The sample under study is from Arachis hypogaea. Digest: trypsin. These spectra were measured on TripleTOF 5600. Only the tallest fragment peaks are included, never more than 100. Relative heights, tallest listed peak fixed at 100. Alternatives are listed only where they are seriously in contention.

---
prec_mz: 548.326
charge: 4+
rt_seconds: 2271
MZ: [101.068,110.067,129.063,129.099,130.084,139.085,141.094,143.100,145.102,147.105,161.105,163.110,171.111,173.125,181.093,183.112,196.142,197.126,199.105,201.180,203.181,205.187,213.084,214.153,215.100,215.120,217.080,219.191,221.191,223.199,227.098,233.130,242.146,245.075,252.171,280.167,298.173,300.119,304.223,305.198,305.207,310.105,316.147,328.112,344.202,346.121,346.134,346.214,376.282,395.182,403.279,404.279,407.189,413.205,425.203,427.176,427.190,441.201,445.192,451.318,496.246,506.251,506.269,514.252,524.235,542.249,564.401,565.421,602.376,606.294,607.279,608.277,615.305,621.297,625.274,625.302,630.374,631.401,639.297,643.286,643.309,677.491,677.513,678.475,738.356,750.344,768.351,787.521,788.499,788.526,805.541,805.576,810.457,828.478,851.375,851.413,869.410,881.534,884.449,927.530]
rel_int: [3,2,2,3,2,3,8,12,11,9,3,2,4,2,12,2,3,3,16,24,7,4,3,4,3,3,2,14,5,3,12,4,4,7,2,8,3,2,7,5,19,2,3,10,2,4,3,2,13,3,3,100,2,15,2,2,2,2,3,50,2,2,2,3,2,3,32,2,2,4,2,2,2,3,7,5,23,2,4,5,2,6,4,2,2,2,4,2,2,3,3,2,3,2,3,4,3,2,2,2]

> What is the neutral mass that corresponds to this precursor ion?
By the relation M = (m/z − 1.00728) × 4, M is 2189.275 Da.

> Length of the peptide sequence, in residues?
14 residues in total.

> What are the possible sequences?
[iTRAQ8plex]-VPEPTVDETIQILK[iTRAQ8plex] (confident)

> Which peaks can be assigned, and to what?
internal TVD (316.147), internal DET-H2O (328.112), internal DET (346.121), a(1) (376.282), y(4)(2+) (403.279), b(1) (404.279), internal PTVD (413.205), internal PEPT (425.203), internal TVDE (445.192), y(1) (451.318), internal PTVDE (542.249), y(2) (564.401), a(3) (602.376), b(3) (630.374), internal PEPTVD (639.297), y(3) (677.491), y(4)-NH3 (788.526), y(4) (805.541), b(5)-H2O (810.457), b(5) (828.478), b(6) (927.530)